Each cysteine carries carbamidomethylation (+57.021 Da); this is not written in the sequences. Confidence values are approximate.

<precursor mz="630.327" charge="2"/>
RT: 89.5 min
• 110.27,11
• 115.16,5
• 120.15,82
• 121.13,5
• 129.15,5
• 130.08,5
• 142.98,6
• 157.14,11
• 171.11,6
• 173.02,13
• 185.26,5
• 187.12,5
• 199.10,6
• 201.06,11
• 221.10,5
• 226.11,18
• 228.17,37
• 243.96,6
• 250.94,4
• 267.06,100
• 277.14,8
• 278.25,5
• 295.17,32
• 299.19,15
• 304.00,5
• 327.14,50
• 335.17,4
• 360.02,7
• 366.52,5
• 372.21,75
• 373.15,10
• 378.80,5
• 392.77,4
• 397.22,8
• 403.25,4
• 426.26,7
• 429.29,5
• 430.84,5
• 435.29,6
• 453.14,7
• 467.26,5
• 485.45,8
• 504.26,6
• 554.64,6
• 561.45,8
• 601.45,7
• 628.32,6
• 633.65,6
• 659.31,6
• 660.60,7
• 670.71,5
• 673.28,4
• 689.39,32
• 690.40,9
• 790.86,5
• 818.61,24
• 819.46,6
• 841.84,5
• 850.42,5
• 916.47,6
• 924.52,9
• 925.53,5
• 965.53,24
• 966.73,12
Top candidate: FFFEGFLPQK [almost certain, 99%]
Elemental formula: C65H86N12O14
Calculated mass: 1258.6386 Da
Matched intensity: 42%
Cleavages seen: 6 of 9
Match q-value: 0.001
Measured neutral mass: 1258.639 Da
Order taken from the database: P8-K10
Ion assignments: 129.15 (y1-H2O), 267.06 (a2), 277.14 (b2-H2O), 295.17 (b2), 372.21 (y3), 373.15 (y3 13C), 467.26 (y4-H2O), 485.45 (y4), 628.32 (b5), 689.39 (y6), 690.40 (y6 13C), 818.61 (y7), 819.46 (y7 13C), 965.53 (y8)

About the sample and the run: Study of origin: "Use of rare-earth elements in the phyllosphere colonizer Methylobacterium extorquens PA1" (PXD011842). The sample material stems from Methylorubrum extorquens PA1. Conditions of this sample: strain: PA1; material: bacterial cells. The proteins had been digested by trypsin. Mass spectrometer Orbitrap Fusion, fragmentation HCD. Expect fragment mass errors of up to 0.5 m/z.